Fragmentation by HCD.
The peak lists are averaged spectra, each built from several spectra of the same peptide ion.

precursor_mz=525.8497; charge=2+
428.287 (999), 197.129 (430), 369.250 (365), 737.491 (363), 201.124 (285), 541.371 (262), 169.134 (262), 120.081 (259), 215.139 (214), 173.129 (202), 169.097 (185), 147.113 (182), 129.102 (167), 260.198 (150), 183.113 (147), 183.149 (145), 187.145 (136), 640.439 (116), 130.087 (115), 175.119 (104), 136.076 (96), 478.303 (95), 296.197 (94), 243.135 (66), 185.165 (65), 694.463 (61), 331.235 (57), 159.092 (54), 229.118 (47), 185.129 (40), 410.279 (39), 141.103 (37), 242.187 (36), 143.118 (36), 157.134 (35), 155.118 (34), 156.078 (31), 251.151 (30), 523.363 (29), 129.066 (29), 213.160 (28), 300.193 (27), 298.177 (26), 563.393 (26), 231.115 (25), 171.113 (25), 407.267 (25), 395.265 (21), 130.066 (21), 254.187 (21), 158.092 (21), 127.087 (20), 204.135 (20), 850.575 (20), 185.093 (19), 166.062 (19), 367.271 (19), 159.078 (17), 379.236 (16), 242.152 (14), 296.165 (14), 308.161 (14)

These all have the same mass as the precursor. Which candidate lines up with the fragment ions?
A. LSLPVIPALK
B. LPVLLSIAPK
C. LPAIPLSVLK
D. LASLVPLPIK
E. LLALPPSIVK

Which one? A, LSLPVIPALK.

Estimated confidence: firm, 99%
Identified fragments: 129.102 (y1-18) | 130.087 (y1-17) | 141.103 (int. PA-28) | 147.113 (y1) | 157.134 (int. AL-28) | 169.097 (int. PA) | 169.134 (int. PV-28) | 173.129 (a2) | 183.113 (b2-18) | 185.129 (int. AL) | 185.165 (int. VI-28) | 197.129 (int. PV) | 201.124 (b2) | 213.160 (int. VI) | 242.187 (y2-18) | 260.198 (y2) | 296.197 (b3-18) | 298.177 (int. SLP) | 331.235 (y3) | 369.250 (y7^2+) | 395.265 (int. IPAL) | 407.267 (int. PVIP) | 410.279 (y4-18) | 428.287 (y4) | 478.303 (int. PVIPA) | 541.371 (y5) | 640.439 (y6) | 737.491 (y7) | 850.575 (y8)